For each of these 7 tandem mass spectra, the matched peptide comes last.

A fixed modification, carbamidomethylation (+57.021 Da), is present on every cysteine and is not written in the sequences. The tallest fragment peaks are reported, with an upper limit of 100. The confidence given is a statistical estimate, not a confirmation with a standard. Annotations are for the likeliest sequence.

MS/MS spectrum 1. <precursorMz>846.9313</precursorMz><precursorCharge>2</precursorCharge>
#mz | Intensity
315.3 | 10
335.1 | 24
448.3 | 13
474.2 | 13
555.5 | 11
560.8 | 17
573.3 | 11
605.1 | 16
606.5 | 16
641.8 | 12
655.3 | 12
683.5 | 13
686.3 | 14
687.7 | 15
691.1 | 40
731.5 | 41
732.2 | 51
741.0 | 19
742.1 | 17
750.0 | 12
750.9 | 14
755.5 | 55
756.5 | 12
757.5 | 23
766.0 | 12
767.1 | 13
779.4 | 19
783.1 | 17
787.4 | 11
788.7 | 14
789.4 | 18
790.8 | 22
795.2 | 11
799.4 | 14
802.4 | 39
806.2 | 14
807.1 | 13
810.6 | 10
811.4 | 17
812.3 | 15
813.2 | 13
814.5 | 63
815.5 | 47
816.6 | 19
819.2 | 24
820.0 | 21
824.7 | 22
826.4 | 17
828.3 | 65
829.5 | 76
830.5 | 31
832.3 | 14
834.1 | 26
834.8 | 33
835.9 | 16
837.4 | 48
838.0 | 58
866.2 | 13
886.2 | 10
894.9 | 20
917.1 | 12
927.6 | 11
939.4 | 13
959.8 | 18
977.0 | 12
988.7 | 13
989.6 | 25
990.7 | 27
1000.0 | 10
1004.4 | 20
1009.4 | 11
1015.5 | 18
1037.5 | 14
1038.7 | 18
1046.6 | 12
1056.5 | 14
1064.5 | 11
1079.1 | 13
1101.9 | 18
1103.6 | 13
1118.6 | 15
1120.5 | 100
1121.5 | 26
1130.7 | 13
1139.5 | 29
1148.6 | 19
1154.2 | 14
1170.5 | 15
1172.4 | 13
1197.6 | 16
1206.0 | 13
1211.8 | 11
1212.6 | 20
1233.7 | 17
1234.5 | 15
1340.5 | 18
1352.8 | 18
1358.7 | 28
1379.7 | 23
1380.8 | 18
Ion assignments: 335.1 is y3 | 448.3 is y4 | 755.5 is y7 | 989.6 is y9 | 1120.5 is y10 | 560.8 is y10++ | 1233.7 is y11 | 573.3 is b6 | 1358.7 is b13 | 686.3 is b7-H2O | 838.0 is precursor-H2O++ | 756.5 is y7 isotope | 1121.5 is y10 isotope
Peptide: VSGDTIMM(ox)SPPLISTK
Certainty: fairly high, 90%
Calculated monoisotopic mass: 1691.8474 Da
Matched intensity: 19%
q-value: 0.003
Taxon: Ceratopteris richardii
Measured neutral mass: 1691.848 Da

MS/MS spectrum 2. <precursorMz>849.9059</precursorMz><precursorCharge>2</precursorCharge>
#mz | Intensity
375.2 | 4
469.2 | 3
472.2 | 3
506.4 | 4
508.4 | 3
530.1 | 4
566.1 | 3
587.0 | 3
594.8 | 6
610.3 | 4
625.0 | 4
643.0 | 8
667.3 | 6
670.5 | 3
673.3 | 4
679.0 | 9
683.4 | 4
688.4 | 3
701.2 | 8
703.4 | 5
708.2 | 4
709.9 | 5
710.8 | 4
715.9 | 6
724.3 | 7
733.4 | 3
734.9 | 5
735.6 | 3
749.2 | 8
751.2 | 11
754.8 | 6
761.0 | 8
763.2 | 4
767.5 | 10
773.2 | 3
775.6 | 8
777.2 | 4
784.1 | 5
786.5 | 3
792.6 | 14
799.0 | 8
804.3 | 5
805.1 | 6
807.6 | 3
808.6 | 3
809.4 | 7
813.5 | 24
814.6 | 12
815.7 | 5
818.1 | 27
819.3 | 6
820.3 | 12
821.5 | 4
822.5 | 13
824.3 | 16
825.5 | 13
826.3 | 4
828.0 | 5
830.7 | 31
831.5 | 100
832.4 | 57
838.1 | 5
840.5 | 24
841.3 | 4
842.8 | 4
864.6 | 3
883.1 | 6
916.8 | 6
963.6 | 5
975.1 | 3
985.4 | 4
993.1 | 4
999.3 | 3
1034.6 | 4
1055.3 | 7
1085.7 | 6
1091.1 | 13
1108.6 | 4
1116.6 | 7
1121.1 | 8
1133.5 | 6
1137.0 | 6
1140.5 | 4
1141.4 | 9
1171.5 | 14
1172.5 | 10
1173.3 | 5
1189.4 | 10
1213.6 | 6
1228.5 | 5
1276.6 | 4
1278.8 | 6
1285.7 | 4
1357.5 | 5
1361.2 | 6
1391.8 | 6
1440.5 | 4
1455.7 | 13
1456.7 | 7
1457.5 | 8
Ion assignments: 472.2 is y4 | 701.2 is y6 | 963.6 is y8 | 1171.5 is y10 | 792.6 is y14++ | 679.0 is b12++ | 1455.7 is b13 | 683.4 is y6-H2O | 1172.5 is y10 isotope | 1456.7 is b13 isotope
Peptide: DGEIIHAM(ox)DTQEVPK
Certainty: fairly high, 90%
Calculated monoisotopic mass: 1697.7931 Da
Matched intensity: 11%
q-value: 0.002
Taxon: Ceratopteris richardii
Measured neutral mass: 1697.797 Da

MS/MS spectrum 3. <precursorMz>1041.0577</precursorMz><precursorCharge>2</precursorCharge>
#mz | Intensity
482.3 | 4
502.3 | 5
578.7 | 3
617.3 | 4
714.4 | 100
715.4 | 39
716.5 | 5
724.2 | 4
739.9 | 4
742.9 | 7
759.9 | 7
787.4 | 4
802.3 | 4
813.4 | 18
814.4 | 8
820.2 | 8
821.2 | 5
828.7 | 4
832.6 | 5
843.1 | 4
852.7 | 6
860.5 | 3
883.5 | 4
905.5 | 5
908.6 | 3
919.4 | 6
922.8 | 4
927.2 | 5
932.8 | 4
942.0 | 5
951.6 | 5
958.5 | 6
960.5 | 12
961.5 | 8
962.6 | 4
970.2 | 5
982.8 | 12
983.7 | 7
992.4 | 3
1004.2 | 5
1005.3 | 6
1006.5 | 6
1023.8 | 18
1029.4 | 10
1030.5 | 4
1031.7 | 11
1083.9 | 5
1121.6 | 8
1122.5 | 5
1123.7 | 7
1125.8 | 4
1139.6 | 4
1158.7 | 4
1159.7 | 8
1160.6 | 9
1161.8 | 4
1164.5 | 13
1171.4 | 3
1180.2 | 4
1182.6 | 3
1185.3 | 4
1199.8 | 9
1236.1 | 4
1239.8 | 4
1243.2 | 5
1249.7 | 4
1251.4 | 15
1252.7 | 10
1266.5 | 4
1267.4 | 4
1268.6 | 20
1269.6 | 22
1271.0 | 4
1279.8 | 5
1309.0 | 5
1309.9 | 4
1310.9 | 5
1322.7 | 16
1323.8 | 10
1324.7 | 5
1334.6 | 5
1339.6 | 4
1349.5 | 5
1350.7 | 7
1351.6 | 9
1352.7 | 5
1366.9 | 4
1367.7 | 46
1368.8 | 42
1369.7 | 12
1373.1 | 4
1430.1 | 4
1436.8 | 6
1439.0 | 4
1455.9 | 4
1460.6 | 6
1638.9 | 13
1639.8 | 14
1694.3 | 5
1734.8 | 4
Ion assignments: 502.3 is y4 | 617.3 is y5 | 714.4 is y6 | 813.4 is y7 | 960.5 is y8 | 1031.7 is y9 | 1159.7 is y10 | 1322.7 is y11 | 1121.6 is b10 | 1268.6 is b11 | 1367.7 is b12 | 482.3 is b5-NH3 | 905.5 is b8-NH3 | 1350.7 is b12-NH3 | 715.4 is y6 isotope | 814.4 is y7 isotope | 961.5 is y8 isotope | 1122.5 is b10 isotope | 1323.8 is y11 isotope | 1368.8 is b12 isotope
Peptide: VVDANFIYQAFVPDLTIR
Certainty: high, 99%
Calculated monoisotopic mass: 2080.0993 Da
Matched intensity: 44%
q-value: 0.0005
Taxon: Ceratopteris richardii
Measured neutral mass: 2080.101 Da

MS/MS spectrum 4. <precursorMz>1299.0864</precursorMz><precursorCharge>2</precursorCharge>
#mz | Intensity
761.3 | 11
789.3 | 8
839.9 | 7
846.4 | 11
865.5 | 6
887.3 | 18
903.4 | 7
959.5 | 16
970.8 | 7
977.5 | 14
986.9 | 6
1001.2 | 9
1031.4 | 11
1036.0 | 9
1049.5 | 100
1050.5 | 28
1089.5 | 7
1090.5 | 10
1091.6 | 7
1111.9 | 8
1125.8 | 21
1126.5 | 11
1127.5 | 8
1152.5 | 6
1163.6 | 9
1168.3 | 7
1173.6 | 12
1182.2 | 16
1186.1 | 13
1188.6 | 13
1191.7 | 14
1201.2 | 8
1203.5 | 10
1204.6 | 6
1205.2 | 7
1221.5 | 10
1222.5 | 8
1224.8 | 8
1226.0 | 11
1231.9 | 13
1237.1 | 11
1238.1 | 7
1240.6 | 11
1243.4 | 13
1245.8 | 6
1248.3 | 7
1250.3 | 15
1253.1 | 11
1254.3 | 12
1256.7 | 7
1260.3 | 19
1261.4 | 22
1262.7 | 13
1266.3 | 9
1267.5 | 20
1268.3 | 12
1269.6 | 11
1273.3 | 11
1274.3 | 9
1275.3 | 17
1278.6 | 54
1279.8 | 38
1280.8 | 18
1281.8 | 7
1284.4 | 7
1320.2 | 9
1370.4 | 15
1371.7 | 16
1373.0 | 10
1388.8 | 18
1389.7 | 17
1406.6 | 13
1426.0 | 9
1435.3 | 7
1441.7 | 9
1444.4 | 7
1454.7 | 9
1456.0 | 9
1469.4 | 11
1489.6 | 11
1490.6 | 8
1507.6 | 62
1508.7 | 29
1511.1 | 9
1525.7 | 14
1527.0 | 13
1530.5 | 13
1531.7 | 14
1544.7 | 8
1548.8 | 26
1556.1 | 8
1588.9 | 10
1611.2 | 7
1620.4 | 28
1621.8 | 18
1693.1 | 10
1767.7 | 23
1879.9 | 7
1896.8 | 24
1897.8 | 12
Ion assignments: 789.3 is y7 | 1049.5 is y9 | 1221.5 is y11 | 1278.6 is y12 | 1406.6 is y13 | 1507.6 is y14 | 1767.7 is y16 | 1896.8 is y17 | 977.5 is b8 | 1090.5 is b9 | 1191.7 is b10 | 1548.8 is b14 | 1203.5 is y11-H2O | 1489.6 is y14-H2O | 1879.9 is y17-NH3 | 959.5 is b8-H2O | 1173.6 is b10-H2O | 1531.7 is b14-NH3 | 1163.6 is a10 | 1050.5 is y9 isotope | 1091.6 is b9 isotope | 1222.5 is y11 isotope | 1490.6 is y14-H2O isotope | 1508.7 is y14 isotope | 1897.8 is y17 isotope
Peptide: ISEEEIEFLTQGGDPYSHESAMK
Certainty: fairly high, 90%
Calculated monoisotopic mass: 2596.1639 Da
Matched intensity: 38%
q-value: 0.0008
Taxon: Ceratopteris richardii
Measured neutral mass: 2596.158 Da

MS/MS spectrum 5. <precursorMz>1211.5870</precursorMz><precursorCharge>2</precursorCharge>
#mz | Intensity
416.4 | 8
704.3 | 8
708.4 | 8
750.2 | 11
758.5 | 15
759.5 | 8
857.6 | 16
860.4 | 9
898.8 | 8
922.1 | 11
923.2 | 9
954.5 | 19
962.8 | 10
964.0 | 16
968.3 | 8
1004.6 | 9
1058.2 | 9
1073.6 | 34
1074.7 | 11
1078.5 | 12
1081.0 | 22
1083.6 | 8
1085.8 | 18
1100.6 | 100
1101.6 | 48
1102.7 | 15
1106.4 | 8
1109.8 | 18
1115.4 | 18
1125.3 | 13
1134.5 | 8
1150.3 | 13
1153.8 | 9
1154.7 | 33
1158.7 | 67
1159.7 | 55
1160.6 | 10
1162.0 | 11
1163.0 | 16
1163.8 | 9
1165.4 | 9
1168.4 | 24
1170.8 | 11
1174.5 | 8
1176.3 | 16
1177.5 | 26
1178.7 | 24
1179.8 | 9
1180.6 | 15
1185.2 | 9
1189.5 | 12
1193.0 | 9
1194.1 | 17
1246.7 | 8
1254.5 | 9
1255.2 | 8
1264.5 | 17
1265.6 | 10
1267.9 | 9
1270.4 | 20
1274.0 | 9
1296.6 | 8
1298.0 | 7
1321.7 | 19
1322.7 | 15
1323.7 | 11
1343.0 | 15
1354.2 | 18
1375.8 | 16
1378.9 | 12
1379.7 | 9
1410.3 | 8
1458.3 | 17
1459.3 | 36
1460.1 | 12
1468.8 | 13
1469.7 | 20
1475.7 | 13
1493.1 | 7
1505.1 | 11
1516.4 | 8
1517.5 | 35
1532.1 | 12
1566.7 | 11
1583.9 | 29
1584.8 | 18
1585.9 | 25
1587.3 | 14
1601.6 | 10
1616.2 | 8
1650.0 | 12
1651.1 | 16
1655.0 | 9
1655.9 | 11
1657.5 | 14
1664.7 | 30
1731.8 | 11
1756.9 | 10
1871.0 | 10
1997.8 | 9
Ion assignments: 416.4 is y4 | 758.5 is y7 | 857.6 is y8 | 1004.6 is y9 | 1158.7 is y11 | 1468.8 is y13 | 1583.9 is y14 | 1655.0 is y15 | 1871.0 is y17 | 954.5 is b9 | 1264.5 is b11 | 1664.7 is b15 | 1246.7 is b11-H2O | 1073.6 is a10 | 1321.7 is b12 or y12 | 759.5 is y7 isotope | 1159.7 is y11 isotope | 1265.6 is b11 isotope | 1584.8 is y14 isotope
Peptide: GVTFFDTADM(ox)YGPFVNEVLVGK
Certainty: high, 99%
Calculated monoisotopic mass: 2421.1562 Da
Matched intensity: 25%
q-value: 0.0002
Taxon: Ceratopteris richardii
Measured neutral mass: 2421.159 Da

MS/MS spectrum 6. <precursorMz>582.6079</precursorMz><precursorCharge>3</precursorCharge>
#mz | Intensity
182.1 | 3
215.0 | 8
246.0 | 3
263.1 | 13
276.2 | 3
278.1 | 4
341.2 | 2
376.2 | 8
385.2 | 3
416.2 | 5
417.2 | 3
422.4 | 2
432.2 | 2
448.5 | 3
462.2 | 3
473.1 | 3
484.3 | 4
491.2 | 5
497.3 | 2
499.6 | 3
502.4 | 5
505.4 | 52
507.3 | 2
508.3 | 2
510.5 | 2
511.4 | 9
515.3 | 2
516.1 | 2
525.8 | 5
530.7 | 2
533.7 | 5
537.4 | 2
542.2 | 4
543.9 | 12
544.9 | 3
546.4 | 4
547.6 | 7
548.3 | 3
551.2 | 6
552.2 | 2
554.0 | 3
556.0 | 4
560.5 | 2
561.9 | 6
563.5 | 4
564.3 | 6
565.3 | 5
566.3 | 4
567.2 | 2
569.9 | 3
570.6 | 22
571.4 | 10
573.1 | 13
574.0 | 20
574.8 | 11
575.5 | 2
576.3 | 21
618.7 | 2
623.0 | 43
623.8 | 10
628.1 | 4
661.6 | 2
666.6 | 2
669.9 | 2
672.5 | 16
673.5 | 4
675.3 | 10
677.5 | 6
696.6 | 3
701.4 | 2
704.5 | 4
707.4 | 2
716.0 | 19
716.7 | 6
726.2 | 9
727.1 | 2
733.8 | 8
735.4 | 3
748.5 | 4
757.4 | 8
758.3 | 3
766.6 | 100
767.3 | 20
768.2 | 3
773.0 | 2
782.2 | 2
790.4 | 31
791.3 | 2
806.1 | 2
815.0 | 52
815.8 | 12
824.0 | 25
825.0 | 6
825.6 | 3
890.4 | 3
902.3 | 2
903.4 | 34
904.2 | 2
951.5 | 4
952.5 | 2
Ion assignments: 278.1 is y2 | 675.3 is y5 | 574.0 is y9++ | 623.0 is y10++ | 672.5 is y11++ | 716.0 is y12++ | 766.6 is y13++ | 511.4 is y13+++ | 824.0 is y14++ | 215.0 is b2 | 815.0 is y14-H2O++
Peptide: VDTSVPIEETMHEMK
Certainty: high, 99%
Calculated monoisotopic mass: 1744.8012 Da
Matched intensity: 37%
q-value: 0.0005
Taxon: Ceratopteris richardii
Measured neutral mass: 1744.802 Da

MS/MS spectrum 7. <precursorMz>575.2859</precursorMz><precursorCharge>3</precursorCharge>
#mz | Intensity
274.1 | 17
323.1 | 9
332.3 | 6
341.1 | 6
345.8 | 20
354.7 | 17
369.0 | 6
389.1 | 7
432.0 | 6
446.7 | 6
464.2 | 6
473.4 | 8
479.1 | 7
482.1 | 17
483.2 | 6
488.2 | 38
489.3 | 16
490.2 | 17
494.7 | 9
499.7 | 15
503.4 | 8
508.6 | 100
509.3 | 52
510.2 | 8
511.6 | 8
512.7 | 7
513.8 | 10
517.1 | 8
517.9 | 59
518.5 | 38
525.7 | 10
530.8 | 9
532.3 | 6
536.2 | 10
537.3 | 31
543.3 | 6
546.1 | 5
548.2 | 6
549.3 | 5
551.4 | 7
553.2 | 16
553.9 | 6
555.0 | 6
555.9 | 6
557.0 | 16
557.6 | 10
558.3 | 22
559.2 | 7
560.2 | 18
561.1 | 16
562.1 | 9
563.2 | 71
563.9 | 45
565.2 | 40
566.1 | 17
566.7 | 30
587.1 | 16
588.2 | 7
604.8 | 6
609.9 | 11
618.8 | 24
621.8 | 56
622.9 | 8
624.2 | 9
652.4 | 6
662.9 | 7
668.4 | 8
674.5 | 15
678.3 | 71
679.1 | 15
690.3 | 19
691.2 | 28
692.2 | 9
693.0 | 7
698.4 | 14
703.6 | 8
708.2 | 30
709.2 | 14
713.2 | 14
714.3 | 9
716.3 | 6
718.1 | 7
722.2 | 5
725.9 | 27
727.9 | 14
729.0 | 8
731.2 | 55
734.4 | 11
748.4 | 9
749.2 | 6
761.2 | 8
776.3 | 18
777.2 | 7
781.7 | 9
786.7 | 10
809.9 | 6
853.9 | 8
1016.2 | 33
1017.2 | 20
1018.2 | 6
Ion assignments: 274.1 is y2 | 389.1 is y3 | 488.2 is y4 | 513.8 is y9++ | 621.8 is y11++ | 678.3 is y12++ | 727.9 is y13++ | 776.3 is y14++ | 537.3 is y15+++ | 369.0 is b4 | 698.4 is b7 | 618.8 is b12++ | 668.4 is b13++ | 725.9 is b14++ | 464.2 is b5-H2O | 565.2 is b6-H2O | 489.3 is y4 isotope | 566.1 is b6-H2O isotope
Peptide: DGPVITDHGNMVVDVR
Certainty: high, 99%
Calculated monoisotopic mass: 1722.8359 Da
Matched intensity: 25%
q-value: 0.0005
Taxon: Ceratopteris richardii
Measured neutral mass: 1722.836 Da

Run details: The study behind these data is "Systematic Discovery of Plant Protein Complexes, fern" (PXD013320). Species of origin: Ceratopteris richardii. Cleaved with trypsin. Note that the instrument was Orbitrap Fusion. Fragments were measured at unit resolution, so match them within 0.5 m/z.